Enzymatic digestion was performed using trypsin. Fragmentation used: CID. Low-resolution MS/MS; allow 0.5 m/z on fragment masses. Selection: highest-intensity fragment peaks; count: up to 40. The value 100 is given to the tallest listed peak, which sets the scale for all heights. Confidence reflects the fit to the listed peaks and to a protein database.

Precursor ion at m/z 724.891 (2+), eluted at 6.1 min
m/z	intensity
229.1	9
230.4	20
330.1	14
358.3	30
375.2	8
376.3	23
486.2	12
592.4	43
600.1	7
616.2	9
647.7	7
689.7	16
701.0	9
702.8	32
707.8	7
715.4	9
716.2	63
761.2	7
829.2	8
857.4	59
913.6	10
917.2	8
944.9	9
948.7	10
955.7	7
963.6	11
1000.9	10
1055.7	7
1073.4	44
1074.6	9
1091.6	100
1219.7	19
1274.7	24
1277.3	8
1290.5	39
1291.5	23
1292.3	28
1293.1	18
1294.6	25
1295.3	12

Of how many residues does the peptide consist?
It contains 8 residues.

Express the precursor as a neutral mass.
First m/z − 1.00728, then × 2: 1447.767 Da.

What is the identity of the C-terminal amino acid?
Lysine, K.

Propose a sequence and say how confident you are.
[TMT6plex]-QQNQESEK[TMT6plex]
Assignment confidence: near certain

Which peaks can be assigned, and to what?
330.1 a1+, 358.3 b1+, 376.3 y1+, 486.2 b2+, 592.4 y3+, 600.1 b3+, 716.2 prec-H2O++, 857.4 b5+, 963.6 y6+, 1055.7 b7-H2O+, 1073.4 b7+, 1074.6 b7+ isotope, 1091.6 y7+

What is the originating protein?
Myeloid differentiation primary response protein MyD88 (Myd88, P22366, Mus musculus), residues 120 to 127.